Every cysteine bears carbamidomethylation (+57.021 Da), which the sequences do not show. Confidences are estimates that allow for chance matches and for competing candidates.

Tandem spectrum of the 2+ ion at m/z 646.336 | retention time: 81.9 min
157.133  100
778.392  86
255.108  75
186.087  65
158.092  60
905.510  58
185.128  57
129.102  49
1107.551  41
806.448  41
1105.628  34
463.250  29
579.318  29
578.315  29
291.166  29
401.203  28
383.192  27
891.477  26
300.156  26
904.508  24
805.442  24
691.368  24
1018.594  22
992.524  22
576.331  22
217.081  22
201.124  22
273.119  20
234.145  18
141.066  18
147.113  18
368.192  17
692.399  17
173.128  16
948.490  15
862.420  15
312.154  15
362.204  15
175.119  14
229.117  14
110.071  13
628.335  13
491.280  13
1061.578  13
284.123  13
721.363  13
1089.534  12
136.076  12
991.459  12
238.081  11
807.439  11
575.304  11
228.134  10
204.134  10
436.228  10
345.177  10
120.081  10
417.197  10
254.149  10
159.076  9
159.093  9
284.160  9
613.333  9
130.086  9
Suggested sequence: ALDTISDLTQSK
Estimated probability: 90%
Modified residues: none | Formula: C54H94N14O22 | Monoisotopic mass: 1290.6667 Da | Bonds covered: 9 of 11 | Order not shown by the fragments: A1-L2, S6-D7
Ion assignments:
- y1-H2O, 129.102
- y1-NH3, 130.086
- y1, 147.113
- a2, 157.133
- b2, 185.128
- y2, 234.145
- b3, 300.156
- y3-NH3, 345.177
- y3, 362.204
- b4-H2O, 383.192
- b4, 401.203
- internal-DTIS, 417.197
- y4, 463.250
- y5, 576.331
- y7, 778.392
- y8, 891.477
- y9, 992.524
- y10-H2O, 1089.534
- y10, 1107.551
Another precursor seems to contribute: NASIVNISSISGK, charge 2, m/z 645.36; its peaks: b2 186.087, y2 204.134, b3 273.119, y3 291.166, y5 491.280, y6 578.315, y8 805.442, y9 904.508

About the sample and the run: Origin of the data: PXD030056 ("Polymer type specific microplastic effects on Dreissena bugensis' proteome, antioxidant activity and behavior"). Material from Dreissena rostriformis bugensis was analysed. Conditions of this sample: material: digestive gland. Digested with trypsin. Instrument used: Q Exactive HF-X.